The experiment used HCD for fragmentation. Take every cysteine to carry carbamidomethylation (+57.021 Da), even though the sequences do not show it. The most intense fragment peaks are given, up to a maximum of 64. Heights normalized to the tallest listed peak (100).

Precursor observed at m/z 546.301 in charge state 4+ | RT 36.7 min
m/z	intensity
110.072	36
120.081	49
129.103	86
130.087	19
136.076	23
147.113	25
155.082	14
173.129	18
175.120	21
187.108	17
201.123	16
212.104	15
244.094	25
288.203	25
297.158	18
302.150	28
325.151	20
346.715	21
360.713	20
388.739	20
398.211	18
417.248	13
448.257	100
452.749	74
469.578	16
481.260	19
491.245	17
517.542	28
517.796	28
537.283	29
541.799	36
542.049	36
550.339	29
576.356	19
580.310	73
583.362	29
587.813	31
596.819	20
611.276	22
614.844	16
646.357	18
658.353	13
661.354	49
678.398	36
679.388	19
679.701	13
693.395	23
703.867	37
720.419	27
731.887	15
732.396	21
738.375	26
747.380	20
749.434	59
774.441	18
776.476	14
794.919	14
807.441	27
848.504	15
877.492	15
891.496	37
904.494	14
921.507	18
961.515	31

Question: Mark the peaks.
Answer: 110.072: imm. H, 120.081: imm. F, 129.103: y1-H2O, 130.087: y1-NH3, 147.113: y1, 302.150: int PGF, 388.739: y7++, 448.257: y4, 469.578: b12+++, 541.799: p-H2O++++, 542.049: p-NH3++++, 576.356: y5, 587.813: b10-H2O++, 596.819: b10++, 614.844: y11++, 646.357: b11++, 658.353: y12++, 703.867: b12++, 731.887: y13++, 738.375: b13-H2O++, 747.380: b13++, 776.476: y7, 794.919: b14-H2O++, 891.496: y8

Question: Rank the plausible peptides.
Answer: LEKVLHFSHTVDSLKPGFK
ID confidence: strong, 90%

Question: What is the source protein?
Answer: Serpin B11 (SERPINB11, Q96P15), residues 54 to 72.

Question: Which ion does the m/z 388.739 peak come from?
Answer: Ion y7++ is the peak at m/z 388.739: the last 7 residues (SLKPGFK), charge 2+.

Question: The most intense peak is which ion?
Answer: m/z 448.257 represents y4, namely the last 4 residues (PGFK), charge 1+.

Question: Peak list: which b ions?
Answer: b10, b11, b12 and b13.